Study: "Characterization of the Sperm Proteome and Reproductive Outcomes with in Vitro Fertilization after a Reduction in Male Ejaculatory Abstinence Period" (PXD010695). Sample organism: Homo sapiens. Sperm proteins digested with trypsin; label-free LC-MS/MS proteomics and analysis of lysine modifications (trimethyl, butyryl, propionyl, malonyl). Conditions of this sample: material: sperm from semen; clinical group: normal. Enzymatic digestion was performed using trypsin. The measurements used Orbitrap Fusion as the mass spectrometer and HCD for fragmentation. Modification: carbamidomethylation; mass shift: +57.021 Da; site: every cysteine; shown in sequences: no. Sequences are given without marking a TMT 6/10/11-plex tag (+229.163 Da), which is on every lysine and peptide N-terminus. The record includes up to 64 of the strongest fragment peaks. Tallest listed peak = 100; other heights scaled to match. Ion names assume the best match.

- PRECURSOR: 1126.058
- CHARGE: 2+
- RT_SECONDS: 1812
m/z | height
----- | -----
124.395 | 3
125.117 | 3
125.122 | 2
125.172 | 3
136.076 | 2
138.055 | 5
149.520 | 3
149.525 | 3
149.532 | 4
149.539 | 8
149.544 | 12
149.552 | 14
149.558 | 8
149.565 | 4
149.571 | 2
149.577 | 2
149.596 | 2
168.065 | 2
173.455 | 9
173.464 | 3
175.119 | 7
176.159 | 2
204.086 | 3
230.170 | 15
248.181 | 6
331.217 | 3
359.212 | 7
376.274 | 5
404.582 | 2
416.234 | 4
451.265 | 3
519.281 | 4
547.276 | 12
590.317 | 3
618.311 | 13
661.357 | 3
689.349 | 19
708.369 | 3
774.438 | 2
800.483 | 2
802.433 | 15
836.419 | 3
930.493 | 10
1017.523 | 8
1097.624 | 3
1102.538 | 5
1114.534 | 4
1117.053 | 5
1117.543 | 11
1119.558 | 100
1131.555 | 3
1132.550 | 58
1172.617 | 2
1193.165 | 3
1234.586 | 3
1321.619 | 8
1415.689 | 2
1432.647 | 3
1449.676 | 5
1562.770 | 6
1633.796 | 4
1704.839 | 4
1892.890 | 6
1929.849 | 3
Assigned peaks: y1 +R at 175.119, y3 +LY at 451.265, y5 +QE at 708.369, y6 +Q at 836.419, y8 +PW at 1119.558, y9 +D at 1234.586, y10 +S at 1321.619, y11 +Q at 1449.676, y12 +L at 1562.770, y13 +A at 1633.796, y14 +A at 1704.839, y16 +GM at 1892.890, b1 +E at 359.212, b2 +G at 416.234, b3 +M at 547.276, b4 +A at 618.311, b5 +A at 689.349, b6 +L at 802.433, b7 +Q at 930.493, b8 +S at 1017.523, b9 +D at 1132.550, b11 +PW at 1415.689, y8-17 at 1102.538, y11-17 at 1432.647, b9-18 at 1114.534, a1 at 331.217, a3 at 519.281, a4 at 590.317, a5 at 661.357, a6 at 774.438, precursor-18^2+ at 1117.053, precursor-17^2+ at 1117.543, imm. Y at 136.076, whole tag at 230.170
Peptide call: EGMAALQSDPWQQELYR [99%]
Modifications: only the fixed ones
Chemical formula: C96[13C]4H152N25[15N]O31S
Theoretical neutral mass: 2250.0942 Da
Intensity explained: 74%
Bond coverage: 13 of 16
Residues whose order the peaks leave open: P10-W11, Q13-E14, L15-Y16